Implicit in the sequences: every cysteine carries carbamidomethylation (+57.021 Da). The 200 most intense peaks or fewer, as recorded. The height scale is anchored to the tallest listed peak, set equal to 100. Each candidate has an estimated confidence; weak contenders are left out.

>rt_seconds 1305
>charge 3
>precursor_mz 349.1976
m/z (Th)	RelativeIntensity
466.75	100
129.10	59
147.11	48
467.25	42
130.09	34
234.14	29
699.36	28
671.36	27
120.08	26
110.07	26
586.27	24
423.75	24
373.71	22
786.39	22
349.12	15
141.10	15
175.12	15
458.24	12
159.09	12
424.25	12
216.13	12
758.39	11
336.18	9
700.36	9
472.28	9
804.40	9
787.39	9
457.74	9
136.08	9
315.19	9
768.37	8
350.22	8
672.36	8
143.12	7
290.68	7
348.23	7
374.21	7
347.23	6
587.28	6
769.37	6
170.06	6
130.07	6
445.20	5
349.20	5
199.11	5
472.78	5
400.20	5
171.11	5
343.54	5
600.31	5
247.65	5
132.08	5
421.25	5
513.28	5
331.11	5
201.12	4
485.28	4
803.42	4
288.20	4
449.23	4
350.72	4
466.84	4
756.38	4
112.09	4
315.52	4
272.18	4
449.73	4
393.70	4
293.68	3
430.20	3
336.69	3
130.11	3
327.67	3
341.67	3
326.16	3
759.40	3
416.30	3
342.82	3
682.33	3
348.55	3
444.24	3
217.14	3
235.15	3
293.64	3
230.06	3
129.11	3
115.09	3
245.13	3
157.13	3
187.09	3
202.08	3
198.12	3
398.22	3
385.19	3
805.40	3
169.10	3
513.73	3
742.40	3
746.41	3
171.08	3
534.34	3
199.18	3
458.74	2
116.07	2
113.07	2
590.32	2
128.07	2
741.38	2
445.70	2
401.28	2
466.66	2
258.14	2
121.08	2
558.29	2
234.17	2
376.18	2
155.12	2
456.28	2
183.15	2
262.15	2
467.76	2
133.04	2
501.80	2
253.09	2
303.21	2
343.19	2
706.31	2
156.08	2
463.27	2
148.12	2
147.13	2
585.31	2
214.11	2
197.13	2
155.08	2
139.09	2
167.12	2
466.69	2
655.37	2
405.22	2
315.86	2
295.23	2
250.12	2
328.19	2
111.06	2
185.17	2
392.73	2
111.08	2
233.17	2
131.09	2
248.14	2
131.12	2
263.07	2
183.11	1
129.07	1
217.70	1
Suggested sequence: LWRENLSK (99%)
Modified residues: none
Calculated mass: 1044.5716 Da
Precursor mass error: -0.6 ppm
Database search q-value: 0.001
Measured neutral mass: 1044.571 Da
Peak annotations: 112.09 [imm. R-NH3], 129.10 [y1-H2O], 129.11 [imm. R], 130.09 [y1-NH3], 131.09 [y1-NH3 13C], 147.11 [y1], 148.12 [y1 13C], 159.09 [imm. W], 216.13 [y2-H2O], 217.14 [y2-H2O 13C], 234.14 [y2], 235.15 [y2 13C], 272.18 [a2], 341.67 [b5-NH3^2], 343.19 [precursor-H2O^3], 347.23 [y3], 373.71 [y6^2], 374.21 [y6^2 13C], 398.22 [b6-NH3^2], 400.20 [int(REN)], 457.74 [y7-H2O^2], 458.24 [y7-NH3^2], 458.74 [y7-NH3^2 13C], 466.75 [y7^2], 467.25 [y7^2 13C], 467.76 [y7^2 13C2], 513.28 [int(RENL)], 585.31 [b4], 586.27 [int(WREN)], 587.28 [int(WREN) 13C], 671.36 [a5], 672.36 [a5 13C], 682.33 [b5-NH3], 699.36 [b5], 700.36 [b5 13C], 746.41 [y6]

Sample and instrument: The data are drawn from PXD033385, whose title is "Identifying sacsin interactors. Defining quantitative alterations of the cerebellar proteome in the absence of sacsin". Species listed for the study: Homo sapiens and Mus musculus. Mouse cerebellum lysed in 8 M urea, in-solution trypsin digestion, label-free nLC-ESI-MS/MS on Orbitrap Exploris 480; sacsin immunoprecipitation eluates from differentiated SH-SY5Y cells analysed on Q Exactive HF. The sample: strain: C57BL/6; material: cerebellum; genotype: Sacs knockout; extract: whole tissue lysate (8 M urea); method: Orbitrap Exploris 480. Digestion enzyme: trypsin. Fragmentation was done with HCD.